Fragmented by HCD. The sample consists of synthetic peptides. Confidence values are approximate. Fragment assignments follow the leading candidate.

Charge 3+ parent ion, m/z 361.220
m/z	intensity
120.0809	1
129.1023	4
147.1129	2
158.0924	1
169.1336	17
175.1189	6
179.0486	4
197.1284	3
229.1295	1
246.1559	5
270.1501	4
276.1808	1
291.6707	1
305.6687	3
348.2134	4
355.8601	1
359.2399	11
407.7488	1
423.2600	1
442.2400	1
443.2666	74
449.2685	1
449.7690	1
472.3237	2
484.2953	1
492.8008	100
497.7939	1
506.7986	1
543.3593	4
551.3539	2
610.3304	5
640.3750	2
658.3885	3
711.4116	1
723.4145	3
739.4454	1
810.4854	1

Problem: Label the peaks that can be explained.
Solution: [(492.8008, "y9++"), (443.2666, "y8++"), (169.1336, "a2"), (359.2399, "y3"), (175.1189, "y1"), (246.1559, "y2"), (610.3304, "b6"), (270.1501, "b5++"), (543.3593, "y5"), (197.1284, "b2"), (723.4145, "b7"), (305.6687, "b6++"), (658.3885, "y6"), (472.3237, "y4"), (640.3750, "y6-H2O"), (407.7488, "y7++"), (442.2400, "internal VARD"), (229.1295, "y2-NH3"), (158.0924, "y1-NH3")]

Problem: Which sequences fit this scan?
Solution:
1. PVARDALLAR 99%

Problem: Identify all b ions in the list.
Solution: b2, b5, b6 and b7.